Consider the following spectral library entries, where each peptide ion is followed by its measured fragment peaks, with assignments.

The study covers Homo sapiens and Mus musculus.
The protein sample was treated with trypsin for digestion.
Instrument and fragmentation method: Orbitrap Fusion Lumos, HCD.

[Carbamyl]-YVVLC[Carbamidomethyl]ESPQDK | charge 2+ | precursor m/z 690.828
141.102 / 92
147.113 / 159 = y1
178.275 / 142
179.082 / 467 = a1
199.181 / 789
207.077 / 543 = b1
227.175 / 373
243.134 / 91
244.166 / 98
284.140 / 173
306.145 / 999 = b2
405.214 / 659 = b3
407.229 / 104
434.261 / 97
447.203 / 133
487.252 / 590 = y4
503.204 / 267
518.297 / 134 = b4
574.283 / 367 = y5
600.256 / 170
652.334 / 215
671.330 / 199
699.324 / 304
703.326 / 218 = y6
749.398 / 156
765.416 / 134
766.414 / 230
766.662 / 163
863.356 / 826 = y7
937.465 / 192
946.949 / 94
976.440 / 982 = y8
1024.497 / 451
1030.992 / 111
1075.508 / 598 = y9
1135.529 / 134
1136.532 / 158
1153.539 / 546
1154.541 / 659
1174.577 / 179 = y10
Estimated confidence: 90%

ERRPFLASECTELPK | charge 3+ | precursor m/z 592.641
147.113 / 60 = y1
178.271 / 26
178.281 / 114
199.180 / 41
223.108 / 18
226.155 / 106 = y2-18
227.176 / 28
242.150 / 22
244.166 / 509 = y2
355.070 / 84
355.234 / 21
357.249 / 54 = y3
470.297 / 28
543.788 / 28 = b9^2+
549.626 / 47 = y14^3+
549.961 / 62 = y14^3+ 13C
586.638 / 48 = precursor-18^3+
586.969 / 61 = precursor-17^3+
636.812 / 34 = b11-18^2+
645.816 / 74 = b11^2+
669.343 / 19 = b5-17
688.325 / 36
696.339 / 96
701.330 / 59 = b12-18^2+
710.337 / 999 = b12^2+
716.455 / 34
727.342 / 38
752.881 / 146
757.874 / 31 = b13-18^2+
766.878 / 657 = b13^2+
824.410 / 57
829.537 / 43
906.421 / 28 = y8
913.940 / 20
919.511 / 19
957.594 / 66
977.459 / 20 = y9
1029.518 / 48
1088.544 / 19
1419.663 / 20 = b12
Estimated confidence: 99%

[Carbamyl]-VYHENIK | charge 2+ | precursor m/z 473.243
147.113 / 403 = y1
159.092 / 229
173.129 / 96
178.053 / 160
218.150 / 84
235.145 / 98
275.208 / 200
298.156 / 122
315.182 / 97
320.675 / 348 = y5^2+
374.240 / 89 = y3
402.206 / 336 = y6^2+
451.260 / 99
451.741 / 244
461.286 / 118
464.255 / 143
464.730 / 143 = precursor-17^2+
494.236 / 87 = int(HENI)
503.283 / 201 = y4
532.324 / 119
576.318 / 139
580.835 / 97
587.814 / 152
588.315 / 474
613.330 / 85
640.341 / 468 = y5
643.337 / 254
643.833 / 409
651.844 / 215
652.345 / 999
657.299 / 90
658.284 / 81
686.289 / 138 = b5
771.365 / 168
772.366 / 172
803.404 / 368 = y6
842.400 / 169
843.403 / 171
900.420 / 76
901.423 / 115
Estimated confidence: 85%

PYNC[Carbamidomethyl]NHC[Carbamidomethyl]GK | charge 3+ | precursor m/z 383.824
147.113 / 241 = y1
156.077 / 352
158.063 / 158
176.020 / 115
178.272 / 189
178.282 / 282
194.030 / 94
204.134 / 212 = y2
212.041 / 999
233.092 / 178
233.129 / 547 = a2
247.130 / 107
251.115 / 99 = y4^2+
254.100 / 108
258.145 / 107
275.082 / 110 = int(NC[Carbamidomethyl])
275.125 / 324
278.113 / 169 = int(YN)
298.097 / 154 = int(HC[Carbamidomethyl])
348.201 / 397
355.846 / 98
356.714 / 272
364.165 / 413 = y3
375.165 / 134 = b3
412.140 / 93 = int(C[Carbamidomethyl]NH)
412.723 / 135
414.210 / 115
436.660 / 112 = y7-17^2+
445.174 / 181 = y7^2+
454.731 / 188
501.224 / 254 = y4
518.193 / 130 = y8-17^2+
526.705 / 190 = y8^2+
543.253 / 130
615.267 / 246 = y5
758.270 / 172 = y6-17
775.299 / 314 = y6
872.316 / 182 = y7-17
889.341 / 225 = y7
900.306 / 129
Estimated confidence: 99%